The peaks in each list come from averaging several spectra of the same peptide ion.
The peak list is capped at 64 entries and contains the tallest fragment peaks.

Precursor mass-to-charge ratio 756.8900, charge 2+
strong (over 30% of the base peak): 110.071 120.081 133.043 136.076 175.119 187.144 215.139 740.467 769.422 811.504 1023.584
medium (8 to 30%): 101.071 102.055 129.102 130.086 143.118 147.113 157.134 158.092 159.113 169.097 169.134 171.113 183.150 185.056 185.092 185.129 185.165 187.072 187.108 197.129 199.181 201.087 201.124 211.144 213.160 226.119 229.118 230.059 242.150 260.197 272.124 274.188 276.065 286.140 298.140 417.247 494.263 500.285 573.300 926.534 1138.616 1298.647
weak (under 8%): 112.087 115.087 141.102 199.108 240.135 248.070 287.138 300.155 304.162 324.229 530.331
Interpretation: TLC[Carbamidomethyl]DPDAPIILER
Probability: 99%
Modified residues: carbamidomethylation on C3
Elemental formula: C65H109N17O22S
Monoisotopic mass: 1511.7654 Da
Share of listed intensity explained: 43%
Bond coverage: 10 of 12
Organism: Escherichia coli
Residues the ladder does not order: T1-L2, P8-I9
Peak labels: 102.055 Imm-E | 112.087 Imm-R-NH3 | 133.043 Imm-C(cam) | 158.092 y1-NH3 | 175.119 y1 | 187.144 a2 | 197.129 b2-H2O | 215.139 b2 | 287.138 y2-NH3 | 304.162 y2 | 324.229 PII internal | 417.247 y3 | 494.263 PDAPI internal | 530.331 y4 | 740.467 y6 | 811.504 y7 | 926.534 y8 | 1023.584 y9 | 1138.616 y10 | 1298.647 y11

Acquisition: The specimen is from Escherichia coli. MS2 fragmentation method: HCD.